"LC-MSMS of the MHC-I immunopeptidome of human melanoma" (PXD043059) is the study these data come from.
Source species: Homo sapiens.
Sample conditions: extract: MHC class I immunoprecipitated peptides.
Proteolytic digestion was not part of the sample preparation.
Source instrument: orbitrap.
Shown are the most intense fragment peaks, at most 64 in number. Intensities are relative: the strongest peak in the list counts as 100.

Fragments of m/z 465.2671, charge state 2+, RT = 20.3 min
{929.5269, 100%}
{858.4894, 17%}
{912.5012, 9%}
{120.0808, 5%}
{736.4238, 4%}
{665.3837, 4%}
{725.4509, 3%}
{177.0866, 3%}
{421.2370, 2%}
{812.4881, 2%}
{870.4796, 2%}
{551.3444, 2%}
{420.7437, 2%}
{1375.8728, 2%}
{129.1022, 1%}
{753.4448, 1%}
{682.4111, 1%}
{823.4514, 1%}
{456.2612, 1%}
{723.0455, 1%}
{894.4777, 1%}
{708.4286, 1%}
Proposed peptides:
- RVRGVNASA: highly likely, 90%
PTMs: none
Calculated mass: 928.5203 Da
Error: -0.7 ppm
Matched intensity: 74%
Cleavages seen: 3 of 8
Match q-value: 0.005
Protein: Spectrin beta chain, non-erythrocytic 1 (SPTBN1, Q01082)
Position in protein: 583-591
Neutral mass: 928.520 Da
Fragment annotation:
| m/z | ion |
|---|---|
| 177.0866 | y(2) |
| 420.7437 | b(8)(2+) |
| 456.2612 | prec-H2O(2+) |
| 551.3444 | b(5)-NH3 |
| 665.3837 | b(6)-NH3 |
| 682.4111 | b(6) |
| 725.4509 | a(7) |
| 736.4238 | b(7)-NH3 |
| 753.4448 | b(7) |
| 823.4514 | b(8)-NH3 |
| 929.5269 | prec |